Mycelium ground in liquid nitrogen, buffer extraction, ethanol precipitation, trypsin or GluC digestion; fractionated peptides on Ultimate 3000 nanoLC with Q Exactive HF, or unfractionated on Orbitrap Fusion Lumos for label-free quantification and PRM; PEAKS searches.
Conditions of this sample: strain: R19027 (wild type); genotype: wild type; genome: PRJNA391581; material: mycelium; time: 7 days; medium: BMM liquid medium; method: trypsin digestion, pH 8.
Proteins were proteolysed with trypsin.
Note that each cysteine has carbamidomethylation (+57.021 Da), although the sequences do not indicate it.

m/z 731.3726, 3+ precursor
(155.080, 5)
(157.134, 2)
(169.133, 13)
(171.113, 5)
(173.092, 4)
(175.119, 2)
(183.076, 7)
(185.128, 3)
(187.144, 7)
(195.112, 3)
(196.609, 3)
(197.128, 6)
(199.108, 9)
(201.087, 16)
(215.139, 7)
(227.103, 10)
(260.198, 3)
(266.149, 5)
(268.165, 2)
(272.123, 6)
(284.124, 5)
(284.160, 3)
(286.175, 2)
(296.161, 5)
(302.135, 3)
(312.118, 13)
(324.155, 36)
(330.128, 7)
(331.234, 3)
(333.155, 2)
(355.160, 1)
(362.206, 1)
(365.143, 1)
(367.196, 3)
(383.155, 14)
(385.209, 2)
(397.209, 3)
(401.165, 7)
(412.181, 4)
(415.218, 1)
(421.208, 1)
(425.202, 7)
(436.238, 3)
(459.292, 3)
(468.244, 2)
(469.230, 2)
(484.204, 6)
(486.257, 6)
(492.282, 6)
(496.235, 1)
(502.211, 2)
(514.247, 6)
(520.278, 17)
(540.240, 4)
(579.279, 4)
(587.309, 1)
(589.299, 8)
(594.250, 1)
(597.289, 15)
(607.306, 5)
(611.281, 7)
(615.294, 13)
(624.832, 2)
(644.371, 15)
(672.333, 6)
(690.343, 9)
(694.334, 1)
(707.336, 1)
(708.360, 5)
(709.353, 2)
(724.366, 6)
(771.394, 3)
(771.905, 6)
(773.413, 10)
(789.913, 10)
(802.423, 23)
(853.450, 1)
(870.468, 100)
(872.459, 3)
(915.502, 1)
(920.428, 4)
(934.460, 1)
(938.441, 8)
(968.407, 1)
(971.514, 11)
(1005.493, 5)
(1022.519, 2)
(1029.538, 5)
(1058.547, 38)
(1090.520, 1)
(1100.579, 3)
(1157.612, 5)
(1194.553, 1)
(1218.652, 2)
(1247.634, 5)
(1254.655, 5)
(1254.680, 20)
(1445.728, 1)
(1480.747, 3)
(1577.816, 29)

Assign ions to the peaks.
260.20 is y2 +IK | 331.23 is y3 +A | 459.29 is y4 +Q | 644.37 is y6 +GQ | 773.41 is y7 +E | 870.47 is y8 +P | 971.51 is y9 +T | 486.26 is y9++ | 1058.55 is y10 +S | 1157.61 is y11 +V | 1254.68 is y12 +P | 1480.75 is y14 +PE | 1577.82 is y15 +P | 201.09 is b2 +EA | 330.13 is b3 +E | 401.17 is b4 +A | 514.25 is b5 +L | 615.29 is b6 +T | 938.44 is b9 +PPE | 853.45 is y8-NH3 | 183.08 is b2-H2O | 312.12 is b3-H2O | 383.16 is b4-H2O | 496.24 is b5-H2O | 597.29 is b6-H2O | 694.33 is b7-H2O | 920.43 is b9-H2O | 173.09 is a2 | 302.14 is a3 | 157.13 is internal AL-CO | 169.13 is internal PV-CO | 171.11 is internal TP-CO | 185.13 is internal AL | 195.11 is internal PP | 197.13 is internal PV | 199.11 is internal TP | 227.10 is internal PE | 266.15 is internal PVS-H2O | 268.17 is internal ALT-H2O | 272.12 is internal AEA | 284.12 is internal PEG | 284.16 is internal PVS | 286.18 is internal ALT | 296.16 is internal TPP | 324.16 is internal PPE | 385.21 is internal AEAL | 412.18 is internal PEGQ | 415.22 is internal EALT | 421.21 is internal PPEP | 425.20 is internal TPPE | 520.28 is internal PPEPV | 540.24 is internal PEGQQ | 607.31 is internal PPEPVS

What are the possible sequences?
EAEALTPPEPVSTPEGQQAIK
Reliability: high
Another precursor seems to contribute: TIFANLPEICKR (2+), giving 175.12 is y1 | 215.14 is b2 | 362.21 is b3 | 802.42 is y6 | 915.50 is y7 | 1100.58 is y9